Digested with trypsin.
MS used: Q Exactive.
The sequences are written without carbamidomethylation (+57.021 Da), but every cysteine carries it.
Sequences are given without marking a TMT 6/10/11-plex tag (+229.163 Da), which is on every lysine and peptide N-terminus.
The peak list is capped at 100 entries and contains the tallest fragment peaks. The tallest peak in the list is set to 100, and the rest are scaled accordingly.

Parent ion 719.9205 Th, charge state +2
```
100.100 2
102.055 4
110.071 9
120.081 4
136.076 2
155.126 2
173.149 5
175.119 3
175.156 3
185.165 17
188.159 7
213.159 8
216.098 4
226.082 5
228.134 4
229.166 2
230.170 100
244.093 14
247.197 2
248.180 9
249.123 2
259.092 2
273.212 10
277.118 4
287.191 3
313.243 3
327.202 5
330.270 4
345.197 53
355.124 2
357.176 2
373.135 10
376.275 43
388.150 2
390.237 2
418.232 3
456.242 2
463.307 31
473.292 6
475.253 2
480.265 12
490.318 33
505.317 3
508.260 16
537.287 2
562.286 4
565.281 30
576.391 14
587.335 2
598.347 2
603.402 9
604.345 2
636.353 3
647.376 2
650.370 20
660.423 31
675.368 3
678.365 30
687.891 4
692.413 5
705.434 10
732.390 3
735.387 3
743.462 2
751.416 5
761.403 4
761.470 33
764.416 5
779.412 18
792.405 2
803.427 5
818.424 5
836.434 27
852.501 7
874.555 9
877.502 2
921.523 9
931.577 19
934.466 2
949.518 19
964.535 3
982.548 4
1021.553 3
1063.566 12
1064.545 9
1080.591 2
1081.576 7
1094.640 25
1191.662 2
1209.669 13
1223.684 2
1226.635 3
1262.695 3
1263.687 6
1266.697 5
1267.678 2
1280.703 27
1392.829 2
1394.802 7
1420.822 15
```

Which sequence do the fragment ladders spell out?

The 2+ precursor at m/z 719.9205 corresponds to a neutral mass of 1437.826 Da.

y series, reading in from the C-terminus, initial value water plus a proton (19.018):
y1 376.275: +357.257 = K(+229.16)
y2 490.318: +114.043 = N
y3 603.402: +113.084 = L/I
y4 660.423: +57.021 = G
y5 761.470: +101.047 = T
y6 874.555: +113.085 = L/I
y7 931.577: +57.022 = G
y8 1094.640: +163.063 = Y
Step from the last y ion to MH+: 344.19 = D with the terminal +229.16

b-ion series, N-terminus onward, starting at 1.007 (a proton):
b1 345.197: +344.190 = D with the terminal +229.16
b2 508.260: +163.063 = Y
b3 565.281: +57.021 = G
b4 678.365: +113.084 = L/I
b5 779.412: +101.047 = T
b6 836.434: +57.022 = G
b7 949.518: +113.084 = L/I
b8 1063.566: +114.048 = N
MH+ - H2O - last b ion: 357.26 = K(+229.16)

DYGLTGINK matches; calculated mass 1437.823 Da. Note that the steps do not separate L from I.

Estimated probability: 99%
Peak assignments:
ion	m/z
imm Y	136.076
internal IN	228.134
whole tag	230.170
b(1)	345.197
y(1)	376.275
y(2)-NH3	473.292
a(2)	480.265
y(2)	490.318
b(2)	508.260
a(3)	537.287
b(3)	565.281
y(3)	603.402
a(4)	650.370
y(4)	660.423
b(4)	678.365
y(5)-H2O	743.462
a(5)	751.416
b(5)-H2O	761.403
y(5)	761.470
b(5)	779.412
b(6)-H2O	818.424
b(6)	836.434
y(6)	874.555
a(7)	921.523
y(7)	931.577
b(7)	949.518
b(8)	1063.566
y(8)	1094.640